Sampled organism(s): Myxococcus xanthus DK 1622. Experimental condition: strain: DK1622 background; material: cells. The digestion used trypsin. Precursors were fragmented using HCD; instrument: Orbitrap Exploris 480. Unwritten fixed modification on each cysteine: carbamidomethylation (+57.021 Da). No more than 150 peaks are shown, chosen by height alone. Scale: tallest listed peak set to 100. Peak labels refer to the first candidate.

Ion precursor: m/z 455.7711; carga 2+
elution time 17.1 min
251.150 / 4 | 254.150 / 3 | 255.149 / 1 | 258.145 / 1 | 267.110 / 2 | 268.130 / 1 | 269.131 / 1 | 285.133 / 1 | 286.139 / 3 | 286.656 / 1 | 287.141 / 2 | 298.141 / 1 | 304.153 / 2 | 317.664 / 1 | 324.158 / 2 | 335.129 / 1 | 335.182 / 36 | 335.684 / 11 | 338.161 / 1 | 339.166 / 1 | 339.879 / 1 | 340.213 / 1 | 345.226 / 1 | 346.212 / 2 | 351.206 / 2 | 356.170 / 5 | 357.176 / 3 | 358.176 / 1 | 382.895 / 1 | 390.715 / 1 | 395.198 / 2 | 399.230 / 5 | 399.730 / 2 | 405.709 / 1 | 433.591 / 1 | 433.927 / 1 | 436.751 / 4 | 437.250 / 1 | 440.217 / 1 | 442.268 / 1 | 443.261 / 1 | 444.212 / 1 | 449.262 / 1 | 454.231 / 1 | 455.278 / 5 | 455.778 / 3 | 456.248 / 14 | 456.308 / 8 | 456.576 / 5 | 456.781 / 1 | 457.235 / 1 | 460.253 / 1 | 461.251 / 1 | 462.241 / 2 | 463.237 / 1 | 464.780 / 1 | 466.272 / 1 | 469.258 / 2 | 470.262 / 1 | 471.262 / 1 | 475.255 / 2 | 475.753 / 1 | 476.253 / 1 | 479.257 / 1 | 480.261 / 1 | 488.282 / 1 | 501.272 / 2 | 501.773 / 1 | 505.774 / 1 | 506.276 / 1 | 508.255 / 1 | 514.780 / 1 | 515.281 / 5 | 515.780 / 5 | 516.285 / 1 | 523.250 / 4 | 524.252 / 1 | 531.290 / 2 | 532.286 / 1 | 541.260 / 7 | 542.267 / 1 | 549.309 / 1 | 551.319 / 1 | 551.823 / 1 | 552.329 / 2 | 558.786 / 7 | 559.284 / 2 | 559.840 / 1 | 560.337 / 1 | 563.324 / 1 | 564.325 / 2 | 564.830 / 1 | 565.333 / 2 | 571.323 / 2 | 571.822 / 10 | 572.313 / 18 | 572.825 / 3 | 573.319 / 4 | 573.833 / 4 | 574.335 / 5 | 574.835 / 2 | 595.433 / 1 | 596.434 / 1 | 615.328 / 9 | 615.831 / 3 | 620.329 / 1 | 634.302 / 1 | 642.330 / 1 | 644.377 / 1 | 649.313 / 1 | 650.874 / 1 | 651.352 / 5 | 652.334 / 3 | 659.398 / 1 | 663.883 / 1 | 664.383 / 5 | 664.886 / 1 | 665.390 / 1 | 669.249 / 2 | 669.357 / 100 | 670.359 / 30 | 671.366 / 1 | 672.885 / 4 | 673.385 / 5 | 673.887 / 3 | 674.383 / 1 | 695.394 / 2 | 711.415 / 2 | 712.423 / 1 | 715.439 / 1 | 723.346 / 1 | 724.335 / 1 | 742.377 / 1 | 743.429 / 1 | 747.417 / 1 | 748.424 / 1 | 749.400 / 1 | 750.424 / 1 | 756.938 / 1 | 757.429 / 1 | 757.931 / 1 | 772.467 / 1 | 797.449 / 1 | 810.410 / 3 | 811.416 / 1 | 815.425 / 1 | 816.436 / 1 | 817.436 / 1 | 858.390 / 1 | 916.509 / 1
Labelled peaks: y3 at 346.212, y4 at 475.255, y5 at 572.313, y5 2+ at 286.656, y6 at 669.357, y6 2+ at 335.182, y7 at 797.449, y7 2+ at 399.230, b5 at 565.333, y2-NH3 at 258.145, y6-H2O at 651.352, y6-NH3 at 652.334, y7-NH3 2+ at 390.715, b7-NH3 at 747.417, internal PEA at 298.141, internal PPE at 324.158, internal PPEAQ at 523.250, y6 2+ isotope at 335.684, y7 2+ isotope at 399.730, internal PPEAQ isotope at 524.252, y5 isotope at 573.319, y6 isotope at 670.359, y6 2nd isotope at 671.366, b7-NH3 isotope at 748.424
Shortlist: {"IKPPEAQK": "near certain, 99%"}
Monoisotopic mass: 909.5284 Da; Mass error: -0.8 ppm; Share of listed intensity explained: 49%; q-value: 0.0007; From protein: FHA domain/TonB domain protein (MXAN_4867, Q1D2U8); Taxon: Myxococcus xanthus; Observed mass: 909.528 Da; Peptide ends: one end was not made by the enzyme; Order not shown by the fragments: A6-K8